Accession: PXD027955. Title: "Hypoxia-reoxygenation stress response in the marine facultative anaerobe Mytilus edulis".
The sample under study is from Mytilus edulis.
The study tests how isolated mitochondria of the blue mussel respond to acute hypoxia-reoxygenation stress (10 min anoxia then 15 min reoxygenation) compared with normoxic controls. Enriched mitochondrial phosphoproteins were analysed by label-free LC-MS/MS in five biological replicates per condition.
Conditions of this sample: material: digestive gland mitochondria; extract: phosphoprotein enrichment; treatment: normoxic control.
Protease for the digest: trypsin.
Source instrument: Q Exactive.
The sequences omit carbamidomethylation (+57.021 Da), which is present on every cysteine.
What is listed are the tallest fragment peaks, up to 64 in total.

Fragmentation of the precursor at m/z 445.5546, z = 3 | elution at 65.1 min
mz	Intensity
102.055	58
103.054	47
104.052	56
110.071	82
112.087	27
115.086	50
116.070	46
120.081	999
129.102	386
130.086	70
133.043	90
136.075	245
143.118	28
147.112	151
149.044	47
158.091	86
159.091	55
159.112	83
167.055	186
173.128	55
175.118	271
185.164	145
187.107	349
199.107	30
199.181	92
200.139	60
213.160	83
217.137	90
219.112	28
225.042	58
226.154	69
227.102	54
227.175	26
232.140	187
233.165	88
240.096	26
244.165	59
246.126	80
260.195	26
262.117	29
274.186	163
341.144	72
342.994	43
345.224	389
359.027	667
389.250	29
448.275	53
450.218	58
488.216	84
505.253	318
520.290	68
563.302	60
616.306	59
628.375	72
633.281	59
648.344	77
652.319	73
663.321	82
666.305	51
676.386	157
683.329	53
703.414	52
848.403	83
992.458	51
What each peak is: 120.081 Imm-F | 345.224 y3+ | 187.107 a2+ | 505.253 y4+ | 175.118 y1+ | 232.140 y2+ | 133.043 Imm-C(cam) | 158.091 y1-NH3+ | 488.216 y8-NH3++ | 652.319 y5+ | 341.144 PEN internal | 102.055 Imm-E | 683.329 b6+ | 666.305 b6-NH3+ | 992.458 y8+ | 112.087 Imm-R-NH3
Possible peptides:
1. DVKPENFCIGR: confident
Modifications: only the fixed ones; Molecular formula: C57H91N17O18S; Precursor mass error: -2.2 ppm; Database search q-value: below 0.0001; Measured neutral mass: 1333.642 Da